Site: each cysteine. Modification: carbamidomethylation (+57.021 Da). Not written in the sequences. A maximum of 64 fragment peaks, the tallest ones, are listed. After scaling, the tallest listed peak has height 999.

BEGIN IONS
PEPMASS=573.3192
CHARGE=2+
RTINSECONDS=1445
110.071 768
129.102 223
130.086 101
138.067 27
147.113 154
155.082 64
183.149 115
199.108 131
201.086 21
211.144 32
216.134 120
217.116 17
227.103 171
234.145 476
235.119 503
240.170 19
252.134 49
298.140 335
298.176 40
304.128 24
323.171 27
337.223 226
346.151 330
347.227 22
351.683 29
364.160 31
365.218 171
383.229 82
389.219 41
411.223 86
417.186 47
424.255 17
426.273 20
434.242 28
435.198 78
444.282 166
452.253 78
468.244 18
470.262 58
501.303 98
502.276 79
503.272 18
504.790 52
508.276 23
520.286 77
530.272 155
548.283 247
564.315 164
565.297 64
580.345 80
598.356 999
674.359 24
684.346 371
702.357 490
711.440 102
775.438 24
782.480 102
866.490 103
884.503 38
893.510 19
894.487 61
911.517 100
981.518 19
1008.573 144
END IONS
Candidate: HPEALPGPISK (very high)
Elemental formula: C52H84N14O15
Precursor mass error: -0.2 ppm
Matched intensity: 92%
Bond coverage: 10 of 10
Measured neutral mass: 1144.624 Da
Fragment assignments:
110.071 Imm-H
129.102 y1-H2O
130.086 y1-NH3
147.113 y1
155.082 internal PG
183.149 internal LP-CO
199.108 internal PE-CO
201.086 internal EA
211.144 internal LP
216.134 y2-H2O
217.116 y2-NH3
227.103 internal PE
234.145 y2
235.119 b2
252.134 internal PGP
298.140 internal PEA
298.176 internal PIS
323.171 b6^2+
346.151 b3-H2O
347.227 y3
351.683 b7^2+
364.160 b3
365.218 internal LPGP
383.229 y8-NH3^2+
411.223 internal PEAL
417.186 b4-H2O
426.273 y4-H2O
435.198 b4
444.282 y4
452.253 internal PGPIS
501.303 y5
504.790 y10^2+
508.276 internal PEALP
520.286 a5
530.272 b5-H2O
548.283 b5
564.315 precursor-H2O^2+
565.297 internal PEALPG
580.345 y6-H2O
598.356 y6
674.359 a7
684.346 b7-H2O
702.357 b7
711.440 y7
782.480 y8
893.510 y9-H2O
894.487 b9-H2O
911.517 y9
981.518 b10-H2O
1008.573 y10

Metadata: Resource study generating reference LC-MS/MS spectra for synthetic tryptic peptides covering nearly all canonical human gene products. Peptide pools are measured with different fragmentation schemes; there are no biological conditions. Sample details: run type: standard. Which fragmentation method? HCD. Material: synthetic peptides.